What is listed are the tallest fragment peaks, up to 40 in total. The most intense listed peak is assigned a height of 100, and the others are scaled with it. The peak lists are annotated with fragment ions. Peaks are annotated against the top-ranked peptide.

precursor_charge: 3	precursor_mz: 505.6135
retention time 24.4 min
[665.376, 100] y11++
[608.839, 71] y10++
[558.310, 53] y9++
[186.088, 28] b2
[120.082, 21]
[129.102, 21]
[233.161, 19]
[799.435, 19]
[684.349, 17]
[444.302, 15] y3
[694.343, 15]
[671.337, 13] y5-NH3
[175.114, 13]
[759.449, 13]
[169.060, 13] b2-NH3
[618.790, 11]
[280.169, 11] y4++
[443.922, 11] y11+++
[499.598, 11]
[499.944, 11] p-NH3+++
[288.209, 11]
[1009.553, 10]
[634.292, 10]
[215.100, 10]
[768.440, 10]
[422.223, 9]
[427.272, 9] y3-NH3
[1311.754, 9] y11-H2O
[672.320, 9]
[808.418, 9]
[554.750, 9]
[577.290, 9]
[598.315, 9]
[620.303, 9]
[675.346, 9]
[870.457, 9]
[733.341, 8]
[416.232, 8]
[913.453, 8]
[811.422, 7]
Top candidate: GQLTGKEIEDRLR
Conf.: 90%
PTMs: none; Chemical formula: C63H111N21O22; Theoretical neutral mass: 1513.8213 Da; Precursor error: -1.7 ppm; Matched intensity: 52%; Neutral mass: 1513.819 Da; Order not fixed by the main ion series: G1-Q2, G5-E9, R11-R13

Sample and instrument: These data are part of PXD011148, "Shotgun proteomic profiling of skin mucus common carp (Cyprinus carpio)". The sample was sourced from Cyprinus carpio. Sample conditions: material: skin mucus; treatment: Ichthyophthirius multifiliis exposure by cohabitation; time: 9 days post-exposure; group: exposed 9 days. Cleavage enzyme: trypsin. MS instrument: TripleTOF 5600.